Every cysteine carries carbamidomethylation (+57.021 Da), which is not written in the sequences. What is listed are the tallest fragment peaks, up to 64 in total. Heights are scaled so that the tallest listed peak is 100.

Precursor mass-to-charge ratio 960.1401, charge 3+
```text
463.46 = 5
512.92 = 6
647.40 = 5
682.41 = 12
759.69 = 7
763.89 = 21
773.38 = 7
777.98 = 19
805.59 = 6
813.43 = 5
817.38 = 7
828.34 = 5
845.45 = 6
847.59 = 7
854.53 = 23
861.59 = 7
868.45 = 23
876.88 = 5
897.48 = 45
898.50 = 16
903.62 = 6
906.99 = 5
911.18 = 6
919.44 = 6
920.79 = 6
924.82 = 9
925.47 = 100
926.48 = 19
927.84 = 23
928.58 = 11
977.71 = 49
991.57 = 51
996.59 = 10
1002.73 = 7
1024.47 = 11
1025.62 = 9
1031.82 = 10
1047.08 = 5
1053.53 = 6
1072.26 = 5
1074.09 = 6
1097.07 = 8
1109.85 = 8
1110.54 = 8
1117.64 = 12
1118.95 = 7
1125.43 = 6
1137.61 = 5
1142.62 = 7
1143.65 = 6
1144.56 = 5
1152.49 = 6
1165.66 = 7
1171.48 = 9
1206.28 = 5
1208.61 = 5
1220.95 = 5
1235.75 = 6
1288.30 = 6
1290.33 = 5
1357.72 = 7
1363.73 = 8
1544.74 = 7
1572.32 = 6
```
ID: IVSSASTDLQDYTYYFVPAPWLS[Formyl]VK [very low]
Observed mass: 2877.398 Da
Annotation: 925.47 [y8], 977.71 [b17(2+)], 927.84 [b16(2+)], 854.53 [b15(2+)], 763.89 [b14-H2O(2+)], 926.48 [y8 iso1], 682.41 [b13-H2O(2+)], 1024.47 [y9], 1171.48 [y10], 1025.62 [y9 iso1], 1363.73 [b13-H2O], 1544.74 [b14], 1357.72 [b24-H2O(2+)], 512.92 [y9(2+)], 845.45 [b15-H2O(2+)], 828.34 [y7], 1290.33 [y22(2+)]

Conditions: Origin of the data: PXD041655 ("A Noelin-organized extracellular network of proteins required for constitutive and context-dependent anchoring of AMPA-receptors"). Organisms in this study: Mus musculus and Rattus norvegicus. Sample details: method: Orbitrap Elite, nanoLC-MS/MS, CID top-10, positive; genotype: Noelin-1/2/3 triple knockout; treatment: affinity purification with anti-GluA1-4 antibody mix. Digestion was done with trypsin. Fragmentation was carried out by CID. Fragments were measured at unit resolution, so match them within 0.5 m/z.